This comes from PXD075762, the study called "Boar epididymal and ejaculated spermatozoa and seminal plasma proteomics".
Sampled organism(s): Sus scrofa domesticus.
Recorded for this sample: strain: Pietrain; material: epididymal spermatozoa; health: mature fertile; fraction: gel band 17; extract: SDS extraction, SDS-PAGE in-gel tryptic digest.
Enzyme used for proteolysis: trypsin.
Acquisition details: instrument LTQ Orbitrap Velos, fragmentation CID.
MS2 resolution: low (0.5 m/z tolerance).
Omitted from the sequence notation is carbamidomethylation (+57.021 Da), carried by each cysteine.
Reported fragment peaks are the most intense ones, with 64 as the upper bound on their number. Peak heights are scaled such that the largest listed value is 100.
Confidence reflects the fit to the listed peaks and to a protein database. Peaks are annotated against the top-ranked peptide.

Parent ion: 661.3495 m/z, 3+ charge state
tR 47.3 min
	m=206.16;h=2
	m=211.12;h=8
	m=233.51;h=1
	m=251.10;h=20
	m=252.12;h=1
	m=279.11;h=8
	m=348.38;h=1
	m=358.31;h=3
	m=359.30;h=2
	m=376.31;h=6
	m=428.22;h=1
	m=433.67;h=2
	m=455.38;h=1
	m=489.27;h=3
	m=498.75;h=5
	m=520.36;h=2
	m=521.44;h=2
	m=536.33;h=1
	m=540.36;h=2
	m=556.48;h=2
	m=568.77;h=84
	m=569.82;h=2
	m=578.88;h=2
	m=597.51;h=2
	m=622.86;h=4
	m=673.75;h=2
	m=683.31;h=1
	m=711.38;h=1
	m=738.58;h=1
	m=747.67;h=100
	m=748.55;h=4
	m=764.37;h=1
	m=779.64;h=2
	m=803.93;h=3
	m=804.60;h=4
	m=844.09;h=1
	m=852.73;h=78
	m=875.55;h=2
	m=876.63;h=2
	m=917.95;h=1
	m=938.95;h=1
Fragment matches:
875.55,y8
498.75,y14^3+
803.93,y15^2+ +L
852.73,y16^2+ +P
568.77,y16^3+
279.11,b2 +DY
376.31,b3 +P
489.27,b4 +L
358.31,b3-18
251.10,a2
747.67,y14^2+ or y7
What it could be:
  DYPLPDVAHVKNLSASQK, probable
Modified residues: none | Precursor mass error: -0.1 ppm | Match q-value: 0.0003 | Measured neutral mass: 1981.027 Da | Order not shown by the fragments: D1-Y2, P5-V10, K11-K18